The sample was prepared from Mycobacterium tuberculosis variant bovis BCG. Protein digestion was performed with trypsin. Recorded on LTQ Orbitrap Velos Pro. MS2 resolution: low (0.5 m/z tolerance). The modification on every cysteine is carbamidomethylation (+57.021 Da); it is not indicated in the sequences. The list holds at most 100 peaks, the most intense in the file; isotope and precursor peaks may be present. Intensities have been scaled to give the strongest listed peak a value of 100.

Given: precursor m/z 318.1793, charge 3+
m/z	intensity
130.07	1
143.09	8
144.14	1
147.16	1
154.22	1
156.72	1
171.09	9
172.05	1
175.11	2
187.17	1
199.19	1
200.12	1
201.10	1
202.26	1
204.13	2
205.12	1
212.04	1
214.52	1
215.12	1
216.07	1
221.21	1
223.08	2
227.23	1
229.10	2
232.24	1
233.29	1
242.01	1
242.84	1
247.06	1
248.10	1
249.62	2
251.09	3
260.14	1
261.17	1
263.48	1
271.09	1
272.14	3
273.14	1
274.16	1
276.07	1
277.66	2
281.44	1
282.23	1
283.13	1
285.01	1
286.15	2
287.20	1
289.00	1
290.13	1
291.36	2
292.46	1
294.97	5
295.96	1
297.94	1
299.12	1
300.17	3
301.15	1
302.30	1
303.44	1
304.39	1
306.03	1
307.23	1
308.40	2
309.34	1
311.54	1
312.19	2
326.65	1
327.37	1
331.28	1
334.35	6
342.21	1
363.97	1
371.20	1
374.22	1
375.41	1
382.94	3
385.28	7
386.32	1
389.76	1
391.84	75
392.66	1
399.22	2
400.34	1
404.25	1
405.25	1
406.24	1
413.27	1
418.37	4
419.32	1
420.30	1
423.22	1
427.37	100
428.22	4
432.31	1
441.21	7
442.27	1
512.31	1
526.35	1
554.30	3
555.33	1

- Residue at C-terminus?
  It is arginine (R).

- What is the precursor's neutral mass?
  It comes to 951.516 Da, via (m/z − 1.00728) × 3.

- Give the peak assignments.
  441.21 (y3), 554.30 (y4), 334.35 (y5++), 391.84 (y6++), 427.37 (y7++), 171.09 (b2), 399.22 (b4), 143.09 (a2), 400.34 (b4 13C), 442.27 (y3 13C), 555.33 (y4 13C)

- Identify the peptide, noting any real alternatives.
  VADLIEHR
Confidence in the match: firm, 99%

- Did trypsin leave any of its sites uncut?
  None were missed.